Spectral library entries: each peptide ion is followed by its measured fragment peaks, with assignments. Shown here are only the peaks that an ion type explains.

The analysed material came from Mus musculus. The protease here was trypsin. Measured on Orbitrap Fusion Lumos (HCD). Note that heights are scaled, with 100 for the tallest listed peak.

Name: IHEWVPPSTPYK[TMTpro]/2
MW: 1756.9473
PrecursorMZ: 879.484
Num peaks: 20
110.071 19 imm H
249.098 8 int(HE-H2O)
251.150 80 b2
267.109 15 int(HE)
305.215 14 cleaved tag
380.193 100 b3
435.179 8 int(HEW-H2O)
451.320 37 y1
453.187 19 int(HEW)
538.278 22 a4
547.313 19 y7²⁺
552.255 18 int(HEWV)
566.273 30 b4
637.350 11 a5
665.341 18 b5
711.436 68 y3
812.478 11 y4
996.565 23 y6
1093.620 84 y7
1094.624 89 y7 M+1
Posterior probability: 0.99

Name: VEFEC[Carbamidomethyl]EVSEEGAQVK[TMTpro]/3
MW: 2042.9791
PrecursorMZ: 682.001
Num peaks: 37
101.071 9 imm Q
102.055 8 imm E
120.081 4 imm F
187.071 3 int(EG)
189.087 3 int(SE-CO)
199.071 5 int(SE-H2O)
200.103 6 int(AQ)
201.123 10 a2
217.082 9 int(SE)
229.118 15 b2
241.082 3 int(EE-H2O)
257.125 5 int(GAQ)
259.092 2 int(EE)
277.119 6 int(EF)
290.081 11 int(EC[Carbamidomethyl])
305.214 6 cleaved tag
328.114 2 int(SEE-H2O)
346.122 4 int(SEE)
376.187 3 b3
389.149 10 int(C[Carbamidomethyl]EV)
401.112 4 int(EC[Carbamidomethyl]E-H2O)
403.146 3 int(SEEG)
419.124 2 int(EC[Carbamidomethyl]E)
437.150 4 int(FEC[Carbamidomethyl])
451.320 100 y1
505.231 4 b4
518.192 4 int(EC[Carbamidomethyl]EV)
550.389 49 y2
566.190 4 int(EFEC[Carbamidomethyl])
660.438 3 y3-H2O
661.420 12 y3-NH3
665.258 5 b5
678.447 11 y3
794.301 10 b6
806.507 5 y5
893.374 6 b7
962.389 2 b8-H2O
Posterior probability: 0.99

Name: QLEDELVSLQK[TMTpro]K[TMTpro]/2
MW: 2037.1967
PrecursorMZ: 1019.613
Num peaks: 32
102.055 12 imm E
214.155 48 a2
224.139 19 b2-H2O
225.123 31 b2-NH3
242.150 38 b2
243.134 17 int(LE)
245.077 78 int(ED)
305.214 33 cleaved tag
353.182 18 b3-H2O
354.166 23 b3-NH3
356.108 25 int(EDE-H2O)
358.161 38 int(LED)
371.192 23 b3
374.120 22 int(EDE)
451.321 100 y1
468.211 38 b4-H2O
469.190 54 b4-NH3
486.218 20 b4
487.202 19 int(LEDE)
597.252 29 b5-H2O
598.238 37 b5-NH3
615.263 33 b5
710.335 23 b6-H2O
768.494 13 y8-NH3²⁺
883.623 61 y2
994.657 21 y3-NH3
1011.685 29 y3
1012.685 31 y3 M+1
1124.762 41 y4
1211.799 85 y5
1212.799 99 y5 M+1
1310.866 33 y6
Posterior probability: 0.99

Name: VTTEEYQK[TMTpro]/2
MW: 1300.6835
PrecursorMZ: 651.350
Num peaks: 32
101.071 6 imm Q
136.076 12 imm Y
173.129 13 a2
183.113 15 b2-H2O
185.092 15 int(TT-H2O)
201.123 16 b2
203.103 22 int(TT)
213.087 7 int(TE-H2O)
231.098 39 int(TE)
241.082 4 int(EE-H2O)
259.093 14 int(EE)
284.161 22 b3-H2O
292.129 5 int(YQ)
305.215 11 cleaved tag
314.135 12 int(TTE-H2O)
332.143 4 int(TTE)
342.129 8 int(TEE-H2O)
360.141 26 int(TEE)
413.204 7 b4-H2O
431.214 6 b4
451.320 100 y1
461.189 10 int(TTEE)
560.256 4 b5
561.371 10 y2-H2O
562.353 38 y2-NH3
579.379 72 y2
742.443 79 y3
853.474 11 y4-H2O
871.485 35 y4
982.520 5 y5-H2O
1000.529 17 y5
1101.573 9 y6
Posterior probability: 0.99